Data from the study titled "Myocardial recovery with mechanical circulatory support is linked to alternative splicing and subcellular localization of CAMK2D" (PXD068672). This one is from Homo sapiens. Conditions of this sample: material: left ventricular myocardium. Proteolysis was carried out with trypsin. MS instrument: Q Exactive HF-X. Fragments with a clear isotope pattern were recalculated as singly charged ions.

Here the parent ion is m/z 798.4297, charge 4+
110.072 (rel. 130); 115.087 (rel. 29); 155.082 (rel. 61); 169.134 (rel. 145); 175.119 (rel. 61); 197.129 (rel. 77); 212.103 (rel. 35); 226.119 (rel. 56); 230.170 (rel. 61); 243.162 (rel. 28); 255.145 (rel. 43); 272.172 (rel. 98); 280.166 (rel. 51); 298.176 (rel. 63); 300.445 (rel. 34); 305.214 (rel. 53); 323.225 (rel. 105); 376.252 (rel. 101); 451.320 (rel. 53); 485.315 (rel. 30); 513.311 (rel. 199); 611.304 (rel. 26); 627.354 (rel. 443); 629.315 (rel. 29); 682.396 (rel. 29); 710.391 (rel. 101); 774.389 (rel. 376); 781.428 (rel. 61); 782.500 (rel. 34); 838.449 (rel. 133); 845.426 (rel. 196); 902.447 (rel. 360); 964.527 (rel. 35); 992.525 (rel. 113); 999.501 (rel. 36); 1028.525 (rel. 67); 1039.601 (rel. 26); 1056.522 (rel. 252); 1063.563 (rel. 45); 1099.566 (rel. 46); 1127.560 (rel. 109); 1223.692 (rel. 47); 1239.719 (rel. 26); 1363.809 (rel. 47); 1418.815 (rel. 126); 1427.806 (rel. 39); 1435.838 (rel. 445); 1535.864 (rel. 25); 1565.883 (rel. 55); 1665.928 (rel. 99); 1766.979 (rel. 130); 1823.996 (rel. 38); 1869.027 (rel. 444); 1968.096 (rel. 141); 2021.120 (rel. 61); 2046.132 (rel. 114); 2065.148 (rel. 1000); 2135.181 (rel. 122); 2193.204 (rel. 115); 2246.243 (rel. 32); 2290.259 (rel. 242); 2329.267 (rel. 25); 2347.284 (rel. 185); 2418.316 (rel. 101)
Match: (tmtpro)-AHNM(ox)AGPGAPVTTTEPVTVQEILQRPR
How sure: 99%
Mods: a TMTpro tag on the N-terminus and oxidation on M4
Chemical formula: C131[13C]7H229N39[15N]2O43S
Theoretical neutral mass: 3189.6889 Da
Backbone bonds with an ion: 17 of 26
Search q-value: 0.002
Source protein: Myosin-binding protein C, cardiac-type (MYBPC3, Q14896)
Protein's organism: Homo sapiens
Order not shown by the fragments: P10-T12, T14-E15, P16-V17, T18-V19, Q20-E21, I22-R25
Ion assignments:
- imm. H, 110.072
- int. GP, 155.082
- int. PV-CO, 169.134
- y1, 175.119
- int. PV, 197.129
- int. GPG, 212.103
- int. AGP, 226.119
- y2-NH3, 255.145
- y2, 272.172
- int. PVT-H2O, 280.166
- int. PVT, 298.176
- whole tag, 305.214
- b1, 376.252
- a2, 485.315
- b2, 513.311
- b3, 627.354
- int. PVTTTE, 629.315
- b4-CH4SO, 710.391
- b4, 774.389
- b5-CH4SO, 781.428
- y6, 782.500
- b6-CH4SO, 838.449
- b5, 845.426
- b6, 902.447
- b8-CH4SO, 992.525
- b7, 999.501
- a8, 1028.525
- y8, 1039.601
- b8, 1056.522
- b9-CH4SO, 1063.563
- a9, 1099.566
- b9, 1127.560
- y10, 1239.719
- y12-NH3, 1418.815
- y12, 1435.838
- y14, 1665.928
- y15, 1766.979
- y18-H2O, 2046.132
- y19, 2135.181
- y22-NH3, 2329.267